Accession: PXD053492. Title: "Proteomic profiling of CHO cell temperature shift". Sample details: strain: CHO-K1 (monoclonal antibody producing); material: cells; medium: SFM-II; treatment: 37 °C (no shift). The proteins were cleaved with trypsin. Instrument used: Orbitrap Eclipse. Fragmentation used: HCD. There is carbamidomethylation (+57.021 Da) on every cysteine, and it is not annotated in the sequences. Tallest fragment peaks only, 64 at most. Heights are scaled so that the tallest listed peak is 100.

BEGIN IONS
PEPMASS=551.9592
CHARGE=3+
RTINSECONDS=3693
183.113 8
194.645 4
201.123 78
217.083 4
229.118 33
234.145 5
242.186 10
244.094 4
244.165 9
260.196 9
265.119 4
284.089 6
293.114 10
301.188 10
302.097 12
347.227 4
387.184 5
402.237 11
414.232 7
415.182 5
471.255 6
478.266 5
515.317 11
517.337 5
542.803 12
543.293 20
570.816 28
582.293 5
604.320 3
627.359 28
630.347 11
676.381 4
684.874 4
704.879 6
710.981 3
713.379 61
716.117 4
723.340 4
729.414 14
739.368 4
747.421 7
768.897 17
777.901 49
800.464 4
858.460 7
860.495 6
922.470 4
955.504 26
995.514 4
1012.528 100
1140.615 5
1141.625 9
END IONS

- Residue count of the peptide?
  Residue count: 16.

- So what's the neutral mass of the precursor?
  1652.856 Da, obtained as 3 × (m/z − 1.00728).

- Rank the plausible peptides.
  VEGDLKGPEVDITGPK (0.99)

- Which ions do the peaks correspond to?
  1012.528	y10+
201.123	a2+
713.379	y14++
777.901	y15++
229.118	b2+
570.816	y11++
627.359	y12++
955.504	y9+
768.897	y15-H2O++
729.414	y7+
302.097	internal EGD
630.347	y6+
515.317	y5+
402.237	y4+
242.186	internal LK
301.188	y3+
244.165	y2+
858.460	y8+
414.232	internal GDLK
704.879	y14-NH3++
284.089	internal EGD-H2O
415.182	internal EGDL
478.266	y9++
1140.615	y11+
684.874	y13++
995.514	y10-NH3+

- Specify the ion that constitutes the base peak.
  m/z 1012.528 = y10+; the last 10 residues (GPEVDITGPK), charge 1+.

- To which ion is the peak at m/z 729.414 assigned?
  That's y7+ at m/z 729.414, in other words the last 7 residues (VDITGPK), charge 1+.

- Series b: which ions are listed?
  b2.